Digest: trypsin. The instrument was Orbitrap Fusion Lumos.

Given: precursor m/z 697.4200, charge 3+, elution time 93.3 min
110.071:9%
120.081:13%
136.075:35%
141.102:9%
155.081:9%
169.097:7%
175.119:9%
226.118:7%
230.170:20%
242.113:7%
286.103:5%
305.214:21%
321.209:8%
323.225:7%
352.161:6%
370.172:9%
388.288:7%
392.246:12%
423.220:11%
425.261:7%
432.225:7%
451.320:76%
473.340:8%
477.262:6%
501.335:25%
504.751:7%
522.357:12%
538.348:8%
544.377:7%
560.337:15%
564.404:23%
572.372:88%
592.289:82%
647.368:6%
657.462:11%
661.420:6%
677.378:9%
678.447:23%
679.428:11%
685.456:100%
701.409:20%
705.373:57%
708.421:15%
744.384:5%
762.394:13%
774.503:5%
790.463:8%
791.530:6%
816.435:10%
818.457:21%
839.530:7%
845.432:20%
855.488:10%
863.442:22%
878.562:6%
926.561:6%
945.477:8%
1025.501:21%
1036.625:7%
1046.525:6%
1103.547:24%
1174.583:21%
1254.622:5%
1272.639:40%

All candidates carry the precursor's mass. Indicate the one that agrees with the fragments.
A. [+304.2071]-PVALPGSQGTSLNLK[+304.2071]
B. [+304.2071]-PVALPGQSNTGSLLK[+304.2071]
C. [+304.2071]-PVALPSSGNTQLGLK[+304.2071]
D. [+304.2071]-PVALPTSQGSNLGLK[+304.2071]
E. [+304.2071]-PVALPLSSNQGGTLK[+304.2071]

Option A.

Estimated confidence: 99%
Marked peaks: 451.320 y1 +K[+304.2071]; 564.404 y2 +L; 678.447 y3 +N; 791.530 y4 +L; 878.562 y5 +S; 1036.625 y7 +GT; 501.335 b2 +[+304.2071]-PV; 572.372 b3 +A; 685.456 b4 +L; 839.530 b6 +PG; 926.561 b7 +S; 661.420 y3-NH3; 774.503 y4-NH3; 473.340 a2; 544.377 a3; 657.462 a4; 242.113 internal-PGS; 370.172 internal-PGSQ; 305.214 intact tag